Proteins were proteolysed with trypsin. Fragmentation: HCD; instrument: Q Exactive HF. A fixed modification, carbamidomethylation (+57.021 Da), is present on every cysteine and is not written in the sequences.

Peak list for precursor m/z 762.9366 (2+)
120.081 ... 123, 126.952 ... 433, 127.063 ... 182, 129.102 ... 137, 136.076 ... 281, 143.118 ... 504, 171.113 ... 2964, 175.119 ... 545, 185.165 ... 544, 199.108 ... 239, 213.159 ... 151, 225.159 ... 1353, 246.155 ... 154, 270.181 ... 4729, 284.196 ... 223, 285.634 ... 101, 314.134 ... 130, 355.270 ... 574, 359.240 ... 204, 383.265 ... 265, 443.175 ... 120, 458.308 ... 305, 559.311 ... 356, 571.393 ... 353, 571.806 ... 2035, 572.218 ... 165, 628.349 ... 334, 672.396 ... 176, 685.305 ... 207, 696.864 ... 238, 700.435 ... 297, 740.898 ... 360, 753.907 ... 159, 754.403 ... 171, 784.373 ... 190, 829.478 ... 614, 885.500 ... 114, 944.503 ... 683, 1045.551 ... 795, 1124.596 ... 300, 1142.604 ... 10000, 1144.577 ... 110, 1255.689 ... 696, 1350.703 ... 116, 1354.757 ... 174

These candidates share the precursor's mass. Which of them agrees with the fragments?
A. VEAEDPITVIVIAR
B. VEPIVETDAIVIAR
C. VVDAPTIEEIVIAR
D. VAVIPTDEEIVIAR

Candidate D, VAVIPTDEEIVIAR.

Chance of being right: 99%
What each peak is: 175.119: y1 | 246.155: y2 | 359.240: y3 | 458.308: y4 | 571.393: y5 | 700.435: y6 | 829.478: y7 | 944.503: y8 | 1045.551: y9 | 1142.604: y10 | 571.806: y10(2+) | 1255.689: y11 | 628.349: y11(2+) | 1354.757: y12 | 171.113: b2 | 270.181: b3 | 383.265: b4 | 1124.596: y10-H2O | 143.118: a2 | 355.270: a4 | 185.165: int. VI-CO | 199.108: int. PT | 213.159: int. VI | 284.196: int. AVI | 314.134: int. PTD | 443.175: int. PTDE | 572.218: int. PTDEE | 685.305: int. PTDEEI